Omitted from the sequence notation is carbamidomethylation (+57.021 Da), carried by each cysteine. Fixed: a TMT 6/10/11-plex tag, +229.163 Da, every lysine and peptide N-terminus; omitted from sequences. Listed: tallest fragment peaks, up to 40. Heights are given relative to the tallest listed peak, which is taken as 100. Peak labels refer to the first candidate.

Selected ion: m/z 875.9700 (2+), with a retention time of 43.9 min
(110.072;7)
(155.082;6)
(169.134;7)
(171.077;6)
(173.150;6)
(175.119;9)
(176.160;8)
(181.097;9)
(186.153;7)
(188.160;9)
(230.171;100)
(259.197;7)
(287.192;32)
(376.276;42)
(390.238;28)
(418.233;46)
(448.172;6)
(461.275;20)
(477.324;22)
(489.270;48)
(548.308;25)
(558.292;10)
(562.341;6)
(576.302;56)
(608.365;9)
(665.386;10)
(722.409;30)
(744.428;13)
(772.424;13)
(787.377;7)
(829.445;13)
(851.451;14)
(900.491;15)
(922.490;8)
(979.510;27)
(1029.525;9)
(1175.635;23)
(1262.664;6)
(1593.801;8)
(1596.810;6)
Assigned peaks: y1 +K 376.276 | y2 +T 477.324 | y3 +M 608.365 | y4 +G 665.386 | y5 +G 722.409 | y6 +E 851.451 | y7 +A 922.490 | y8 +G 979.510 | y10 +PV 1175.635 | y11 +S 1262.664 | b1 +G 287.192 | b2 +M 418.233 | b3 +A 489.270 | b4 +S 576.302 | b6 +PV 772.424 | b7 +G 829.445 | b8 +A 900.491 | b9 +E 1029.525 | b4-H2O 558.292 | a1 259.197 | a2 390.238 | a3 461.275 | a4 548.308 | a6 744.428 | tag ion 230.171
Interpretation: GMASPVGAEGGMTK
Match confidence: 99%
Elemental formula: C68[13C]8H129N17[15N]2O23S2 | Calculated mass: 1749.9159 Da | Share of listed intensity explained: 85% | Cleavages seen: 12 of 13 | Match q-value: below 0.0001 | Protein match: Nebulin-related-anchoring protein (Nrap, Q80XB4) | Location: 272-285 | Protein's organism: Mus musculus | Neutral mass: 1749.925 Da | Stretches of unproven order: P5-V6

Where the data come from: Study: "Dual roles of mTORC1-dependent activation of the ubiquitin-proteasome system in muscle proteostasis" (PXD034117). The sample derives from Mus musculus. The sample: material: skeletal muscle. Proteins were proteolysed with trypsin. The instrument in this experiment was Q Exactive HF.